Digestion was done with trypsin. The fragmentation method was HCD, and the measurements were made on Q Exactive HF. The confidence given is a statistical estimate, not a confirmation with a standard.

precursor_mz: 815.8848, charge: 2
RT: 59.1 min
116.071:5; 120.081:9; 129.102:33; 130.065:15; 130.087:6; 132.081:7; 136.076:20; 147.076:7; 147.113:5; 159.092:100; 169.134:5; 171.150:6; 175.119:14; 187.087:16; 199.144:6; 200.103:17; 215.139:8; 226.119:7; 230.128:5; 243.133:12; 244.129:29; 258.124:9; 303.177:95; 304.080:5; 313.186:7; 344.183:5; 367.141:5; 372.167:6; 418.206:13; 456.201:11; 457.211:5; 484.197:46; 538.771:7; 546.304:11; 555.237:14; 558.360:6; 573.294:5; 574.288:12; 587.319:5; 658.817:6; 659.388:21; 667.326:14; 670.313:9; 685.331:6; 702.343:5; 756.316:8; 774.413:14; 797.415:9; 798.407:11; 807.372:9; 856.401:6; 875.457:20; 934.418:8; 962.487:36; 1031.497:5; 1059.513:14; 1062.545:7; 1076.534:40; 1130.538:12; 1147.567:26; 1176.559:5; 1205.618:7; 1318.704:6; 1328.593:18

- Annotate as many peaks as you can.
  {"175.119": "y1", "303.177": "y2", "418.206": "y3", "546.304": "y4", "659.388": "y5", "774.413": "y6", "875.457": "y7", "962.487": "y8", "1076.534": "y9", "538.771": "y9^2+", "1147.567": "y10", "574.288": "y10^2+", "667.326": "y11^2+", "484.197": "b3", "555.237": "b4", "756.316": "b6", "1328.593": "b11", "1059.513": "y9-17", "1130.538": "y10-17", "658.817": "y11-17^2+", "456.201": "a3", "807.372": "precursor-17^2+", "230.128": "int WA-28", "244.129": "int KD", "258.124": "int WA", "372.167": "int WAN", "159.092": "Imm-W"}

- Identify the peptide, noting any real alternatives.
  #1 (-17.03)-QWWANSTDLKDQR, probability 0.99